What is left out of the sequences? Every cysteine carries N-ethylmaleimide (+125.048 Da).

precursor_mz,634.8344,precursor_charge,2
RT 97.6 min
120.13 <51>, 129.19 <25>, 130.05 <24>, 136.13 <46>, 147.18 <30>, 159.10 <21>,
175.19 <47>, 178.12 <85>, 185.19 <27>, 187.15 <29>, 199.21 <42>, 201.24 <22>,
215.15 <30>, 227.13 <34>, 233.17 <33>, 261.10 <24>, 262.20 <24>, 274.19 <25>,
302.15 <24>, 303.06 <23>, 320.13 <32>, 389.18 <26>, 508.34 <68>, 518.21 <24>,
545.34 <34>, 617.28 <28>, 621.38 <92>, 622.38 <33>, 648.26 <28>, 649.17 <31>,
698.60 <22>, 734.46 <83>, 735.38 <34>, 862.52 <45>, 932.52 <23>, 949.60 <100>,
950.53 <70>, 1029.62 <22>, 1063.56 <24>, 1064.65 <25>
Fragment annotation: 175.19: y1; 274.19: y2; 508.34: y4; 621.38: y5; 734.46: y6; 862.52: y7; 949.60: y8; 1063.56: y9; 320.13: b2; 648.26: b5; 932.52: y8-NH3; 302.15: b2-H2O; 389.18: b3-H2O; 518.21: b4-NH3; 178.12: a1; 120.13: imm(F); 136.13: imm(Y); 622.38: y5 iso1; 735.38: y6 iso1; 950.53: y8 iso1
ID: (+42.01)-YNSQLLSFVR (0.65)

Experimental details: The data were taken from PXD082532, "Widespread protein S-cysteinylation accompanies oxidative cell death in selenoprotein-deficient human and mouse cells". The study's record names Homo sapiens and Mus musculus. Sample conditions: extract: in-gel tryptic digest. Enzyme: trypsin. The instrument in this experiment was Orbitrap Fusion Lumos; ions were fragmented by HCD. Fragment tolerance: 0.5 m/z.